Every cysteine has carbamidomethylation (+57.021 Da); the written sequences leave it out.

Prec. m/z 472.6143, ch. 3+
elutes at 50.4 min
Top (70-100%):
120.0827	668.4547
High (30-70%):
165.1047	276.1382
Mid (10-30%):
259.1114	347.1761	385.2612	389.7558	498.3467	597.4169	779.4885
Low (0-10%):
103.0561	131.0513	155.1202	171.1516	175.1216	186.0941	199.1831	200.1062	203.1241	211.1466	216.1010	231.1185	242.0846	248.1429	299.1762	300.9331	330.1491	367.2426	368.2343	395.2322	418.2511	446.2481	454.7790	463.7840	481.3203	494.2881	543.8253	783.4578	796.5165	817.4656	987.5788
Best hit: VMVVGLTHLYGVK
Match probability: 0.50
Not ruled out: nothing close
Precursor neutral mass: 1414.821 Da
Fragment ions: 203.1241: a2+; 231.1185: b2+; 494.2881: y9++; 543.8253: y10++; 817.4656: y7+; 987.5788: y9+

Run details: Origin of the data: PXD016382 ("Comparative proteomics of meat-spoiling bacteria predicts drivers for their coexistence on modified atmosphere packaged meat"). Conditions of this sample: material: bacterial cells; medium: meat simulation medium; time: exponential growth phase. Proteins were proteolysed with trypsin. The spectra come from Q Exactive HF-X, and fragmentation was by HCD.